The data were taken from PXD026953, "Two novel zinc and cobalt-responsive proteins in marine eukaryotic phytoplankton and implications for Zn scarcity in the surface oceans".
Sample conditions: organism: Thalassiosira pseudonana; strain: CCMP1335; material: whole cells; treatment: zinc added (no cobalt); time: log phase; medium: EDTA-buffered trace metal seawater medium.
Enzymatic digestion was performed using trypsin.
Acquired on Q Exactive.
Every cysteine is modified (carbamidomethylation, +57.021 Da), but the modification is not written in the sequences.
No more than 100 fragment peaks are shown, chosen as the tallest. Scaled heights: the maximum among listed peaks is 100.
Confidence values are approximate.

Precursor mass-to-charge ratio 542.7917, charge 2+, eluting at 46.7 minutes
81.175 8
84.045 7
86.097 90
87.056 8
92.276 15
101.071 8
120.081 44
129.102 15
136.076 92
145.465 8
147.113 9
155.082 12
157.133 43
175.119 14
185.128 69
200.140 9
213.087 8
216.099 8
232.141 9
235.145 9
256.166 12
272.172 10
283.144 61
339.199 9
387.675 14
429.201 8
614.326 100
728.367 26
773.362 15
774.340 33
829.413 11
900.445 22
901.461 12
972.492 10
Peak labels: 84.045 = imm. E-H2O, 86.097 = imm. L/I, 87.056 = imm. N, 157.133 = a2, 175.119 = y1, 185.128 = b2, 216.099 = internal TN, 256.166 = b3, 339.199 = b4-H2O, 614.326 = y6, 728.367 = y7, 829.413 = y8, 900.445 = y9
Suggested sequence: LAATNPEAAAR, 99%
PTMs: none
Calculated monoisotopic mass: 1083.5673 Da
Precursor error: +1.5 ppm
Bond coverage: 5 of 10
From protein: 4-hydroxy-3-methylbut-2-en-1-yl diphosphate synthase (ferredoxin), chloroplastic (GcpE, B8C7D5)
Measured neutral mass: 1083.569 Da
Order not fixed by the main ion series: L1-A2, P6-A10